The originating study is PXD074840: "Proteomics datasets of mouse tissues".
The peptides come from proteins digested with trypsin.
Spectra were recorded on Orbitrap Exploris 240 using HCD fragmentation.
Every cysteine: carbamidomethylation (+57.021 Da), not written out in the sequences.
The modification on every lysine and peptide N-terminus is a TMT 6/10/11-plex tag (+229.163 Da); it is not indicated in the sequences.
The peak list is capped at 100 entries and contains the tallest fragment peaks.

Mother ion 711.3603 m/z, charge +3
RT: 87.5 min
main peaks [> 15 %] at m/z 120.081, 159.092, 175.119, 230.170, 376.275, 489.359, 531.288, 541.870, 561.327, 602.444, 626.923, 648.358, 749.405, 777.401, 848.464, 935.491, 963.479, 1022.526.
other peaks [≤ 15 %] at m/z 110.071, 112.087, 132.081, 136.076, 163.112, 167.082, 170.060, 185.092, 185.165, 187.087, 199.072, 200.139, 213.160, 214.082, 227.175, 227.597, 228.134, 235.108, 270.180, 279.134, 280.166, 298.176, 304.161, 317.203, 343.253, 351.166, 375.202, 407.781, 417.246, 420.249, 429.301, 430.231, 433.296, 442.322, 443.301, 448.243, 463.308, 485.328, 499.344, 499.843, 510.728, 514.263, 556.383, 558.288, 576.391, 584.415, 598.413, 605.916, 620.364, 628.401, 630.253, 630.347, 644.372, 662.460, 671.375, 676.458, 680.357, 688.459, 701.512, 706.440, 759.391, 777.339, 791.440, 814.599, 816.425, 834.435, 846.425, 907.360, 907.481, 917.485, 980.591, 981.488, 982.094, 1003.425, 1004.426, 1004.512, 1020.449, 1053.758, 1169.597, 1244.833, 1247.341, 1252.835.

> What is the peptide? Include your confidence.
SMLSEWFSSGFLNLER (confident)

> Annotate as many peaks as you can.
{"112.087": "R-NH3 immonium", "120.081": "F immonium", "159.092": "W immonium", "175.119": "y1", "200.139": "int. LN-CO", "228.134": "int. LN", "230.170": "tag ion", "235.108": "int. FS", "304.161": "y2", "317.203": "b1", "375.202": "int. FLN", "417.246": "y3", "420.249": "a2", "430.231": "b2-H2O", "448.243": "b2", "514.263": "y4-NH3", "531.288": "y4", "561.327": "b3", "620.364": "a4", "630.347": "b4-H2O", "644.372": "y5", "648.358": "b4", "749.405": "a5", "759.391": "b5-H2O", "777.401": "b5", "791.440": "y6", "848.464": "y7", "917.485": "y8-H2O", "935.491": "y8", "963.479": "b6", "1004.512": "y9-H2O", "1022.526": "y9", "1169.597": "y10"}

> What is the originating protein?
Malonyl-CoA decarboxylase, mitochondrial (Mlycd, Q99J39), residues 183 to 198.

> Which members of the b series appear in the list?
b1, b2, b3, b4, b5 and b6.

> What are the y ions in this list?
y1, y2, y3, y4, y5, y6, y7, y8, y9 and y10.

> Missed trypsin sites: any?
No, none.